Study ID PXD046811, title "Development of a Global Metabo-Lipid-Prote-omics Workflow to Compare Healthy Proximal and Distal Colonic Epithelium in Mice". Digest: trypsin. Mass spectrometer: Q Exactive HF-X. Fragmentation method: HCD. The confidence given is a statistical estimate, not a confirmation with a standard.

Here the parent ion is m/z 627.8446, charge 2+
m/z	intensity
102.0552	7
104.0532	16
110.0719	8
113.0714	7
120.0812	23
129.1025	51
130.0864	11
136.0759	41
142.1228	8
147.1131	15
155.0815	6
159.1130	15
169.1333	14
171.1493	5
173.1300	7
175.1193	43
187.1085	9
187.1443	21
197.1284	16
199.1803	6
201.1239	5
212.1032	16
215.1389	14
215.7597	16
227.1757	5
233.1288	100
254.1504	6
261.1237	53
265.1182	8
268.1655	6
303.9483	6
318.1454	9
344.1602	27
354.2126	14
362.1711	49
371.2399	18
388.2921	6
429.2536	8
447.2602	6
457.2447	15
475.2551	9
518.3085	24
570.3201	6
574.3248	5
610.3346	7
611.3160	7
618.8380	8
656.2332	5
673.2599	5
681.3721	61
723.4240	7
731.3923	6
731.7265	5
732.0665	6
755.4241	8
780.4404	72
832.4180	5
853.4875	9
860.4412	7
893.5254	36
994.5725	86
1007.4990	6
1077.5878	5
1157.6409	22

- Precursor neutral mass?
  1253.675 Da [(m/z − 1.00728) × 2].

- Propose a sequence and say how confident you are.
  PYTIVYFPVR
Certainty: very strong

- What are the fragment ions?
  175.1193 y1
371.2399 y3
518.3085 y4
681.3721 y5
780.4404 y6
893.5254 y7
994.5725 y8
1157.6409 y9
261.1237 b2
362.1711 b3
475.2551 b4
574.3248 b5
354.2126 y3-NH3
570.3201 y9-H2O++
344.1602 b3-H2O
457.2447 b4-H2O
233.1288 a2
447.2602 a4
618.8380 precursor-H2O++
169.1333 PV-CO internal
187.1443 TI-CO internal
197.1284 PV internal
215.1389 TI internal
265.1182 YT internal
120.0812 immonium F
136.0759 immonium Y

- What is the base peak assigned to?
  The signal at m/z 233.1288 corresponds to a2, namely the first 2 residues (PY), charge 1+, minus CO.

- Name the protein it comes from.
  Glutathione S-transferase P 1 (Gstp1, P19157), residues 3 to 12.

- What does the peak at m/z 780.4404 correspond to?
  m/z 780.4404 is y6: the last 6 residues (VYFPVR), charge 1+.

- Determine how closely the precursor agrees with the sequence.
  With a calculated m/z of 627.8477, the error comes to -4.9 ppm.